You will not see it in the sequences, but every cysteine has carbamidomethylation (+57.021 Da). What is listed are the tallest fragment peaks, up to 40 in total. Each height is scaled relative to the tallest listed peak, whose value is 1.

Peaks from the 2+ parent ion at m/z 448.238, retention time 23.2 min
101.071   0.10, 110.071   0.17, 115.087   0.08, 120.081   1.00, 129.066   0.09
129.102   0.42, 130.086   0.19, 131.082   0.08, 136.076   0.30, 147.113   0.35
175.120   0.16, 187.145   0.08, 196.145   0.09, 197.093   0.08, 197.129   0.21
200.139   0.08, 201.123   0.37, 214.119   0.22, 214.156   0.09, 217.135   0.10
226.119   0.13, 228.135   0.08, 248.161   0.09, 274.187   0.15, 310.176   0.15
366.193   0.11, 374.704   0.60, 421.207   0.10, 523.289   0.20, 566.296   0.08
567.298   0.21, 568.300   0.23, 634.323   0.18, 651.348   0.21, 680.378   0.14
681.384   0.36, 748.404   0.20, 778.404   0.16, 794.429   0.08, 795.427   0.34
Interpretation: FPQFQTK - confident
Chemical formula: C43H62N10O11
Calculated mass: 894.4600 Da
Bond coverage: 5 of 6
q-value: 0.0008
Measured neutral mass: 894.461 Da
Peak annotations:
101.071   0.10 = imm Q, 110.071   0.17 = n/a, 115.087   0.08 = n/a, 120.081   1.00 = imm F, 129.066   0.09 = n/a
129.102   0.42 = y1-H2O, 130.086   0.19 = y1-NH3, 131.082   0.08 = n/a, 136.076   0.30 = n/a, 147.113   0.35 = y1
175.120   0.16 = n/a, 187.145   0.08 = n/a, 196.145   0.09 = n/a, 197.093   0.08 = n/a, 197.129   0.21 = n/a
200.139   0.08 = n/a, 201.123   0.37 = n/a, 214.119   0.22 = n/a, 214.156   0.09 = n/a, 217.135   0.10 = a2
226.119   0.13 = int(PQ), 228.135   0.08 = n/a, 248.161   0.09 = y2, 274.187   0.15 = n/a, 310.176   0.15 = n/a
366.193   0.11 = y6-NH3++, 374.704   0.60 = y6++, 421.207   0.10 = n/a, 523.289   0.20 = y4, 566.296   0.08 = n/a
567.298   0.21 = n/a, 568.300   0.23 = n/a, 634.323   0.18 = y5-NH3, 651.348   0.21 = y5, 680.378   0.14 = n/a
681.384   0.36 = n/a, 748.404   0.20 = y6, 778.404   0.16 = n/a, 794.429   0.08 = n/a, 795.427   0.34 = n/a

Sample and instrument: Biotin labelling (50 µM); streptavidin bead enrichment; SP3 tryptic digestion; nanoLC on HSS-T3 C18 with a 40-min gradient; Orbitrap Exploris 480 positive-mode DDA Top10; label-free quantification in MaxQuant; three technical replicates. Recorded for this sample: organism: Plasmodium falciparum; strain: NF54; extract: streptavidin pull-down of biotinylated proteins; method: nanoLC-MS/MS Orbitrap Exploris 480 DDA positive mode. Proteins were proteolysed with trypsin. Fragmentation used: HCD.